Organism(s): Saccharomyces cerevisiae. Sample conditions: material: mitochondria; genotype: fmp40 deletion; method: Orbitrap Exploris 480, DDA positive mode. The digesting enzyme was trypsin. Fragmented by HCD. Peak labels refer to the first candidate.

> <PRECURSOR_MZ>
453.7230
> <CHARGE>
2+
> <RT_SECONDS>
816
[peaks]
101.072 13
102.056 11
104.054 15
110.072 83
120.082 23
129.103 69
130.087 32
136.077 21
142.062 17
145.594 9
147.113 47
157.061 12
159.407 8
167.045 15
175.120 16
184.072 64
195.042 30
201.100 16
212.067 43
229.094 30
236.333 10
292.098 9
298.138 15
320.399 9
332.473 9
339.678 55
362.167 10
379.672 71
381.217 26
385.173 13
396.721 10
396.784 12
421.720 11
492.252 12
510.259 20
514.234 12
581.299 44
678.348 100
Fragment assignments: y1 = 147.113; y3 = 381.217; y4 = 510.259; y5 = 581.299; y6 = 678.348; y6^2 = 339.678; b2 = 229.094; y1-18 = 129.103; y1-17 = 130.087; y4-18 = 492.252; b2-17 = 212.067; a2 = 201.100; int. PAES = 385.173; imm(E) = 102.056; imm(F) = 120.082
Assignment: NNPAESFK
P(correct): 99%
Modifications: none; Chemical formula: C39H59N11O14; Monoisotopic mass: 905.4243 Da; Error: +7.9 ppm; Intensity explained: 53%; Bond coverage: 5 of 7; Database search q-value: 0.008; Species: Saccharomyces cerevisiae; Stretches of unproven order: S6-F7